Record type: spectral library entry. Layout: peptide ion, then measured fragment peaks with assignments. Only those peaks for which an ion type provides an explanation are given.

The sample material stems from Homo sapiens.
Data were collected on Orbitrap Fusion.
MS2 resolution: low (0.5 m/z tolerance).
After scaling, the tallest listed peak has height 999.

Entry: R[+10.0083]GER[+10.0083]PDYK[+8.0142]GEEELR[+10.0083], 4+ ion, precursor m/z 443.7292
(185.12, 291) [y1],
(260.14, 115) [b4²⁺],
(298.21, 352) [y2],
(353.32, 115) [b3],
(366.29, 999) [b6²⁺],
(409.23, 89) [y3-H2O],
(427.35, 246) [y3],
(428.30, 73) [y3 isotope],
(447.69, 269) [b7²⁺],
(515.81, 180) [b8²⁺],
(538.33, 73) [y4-H2O],
(556.37, 289) [y4],
(557.29, 86) [y4 isotope],
(742.35, 170) [y6],
(743.37, 86) [y6 isotope]
Certainty: confident

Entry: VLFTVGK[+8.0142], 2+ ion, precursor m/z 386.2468
(86.13, 999) [imm(L/I)],
(120.10, 342) [imm(F)],
(137.15, 177) [y1-H2O],
(155.10, 114) [y1],
(185.19, 639) [a2],
(194.15, 50) [y2-H2O],
(212.14, 211) [y2],
(213.18, 78) [b2],
(311.23, 123) [y3],
(394.25, 38) [y4-H2O],
(412.29, 148) [y4],
(541.35, 49) [y5-H2O],
(559.37, 381) [y5],
(672.44, 78) [y6]
Certainty: confident

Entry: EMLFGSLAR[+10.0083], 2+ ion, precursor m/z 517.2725
(102.09, 70) [a1],
(104.09, 51) [imm(M)],
(120.10, 557) [imm(F)],
(167.08, 264) [y1-H2O],
(185.14, 593) [y1],
(233.11, 641) [a2],
(238.14, 71) [y2-H2O],
(243.13, 108) [b2-H2O],
(256.17, 60) [y2],
(261.08, 369) [b2],
(356.12, 57) [b3-H2O],
(369.27, 59) [y3],
(374.13, 40) [b3],
(456.23, 152) [y4],
(495.28, 88) [y5-H2O],
(513.30, 991) [y5],
(514.26, 192) [y5 isotope],
(642.36, 78) [y6-H2O],
(660.38, 999) [y6],
(661.35, 288) [y6 isotope],
(773.44, 493) [y7],
(774.47, 214) [y7 isotope]
Certainty: confident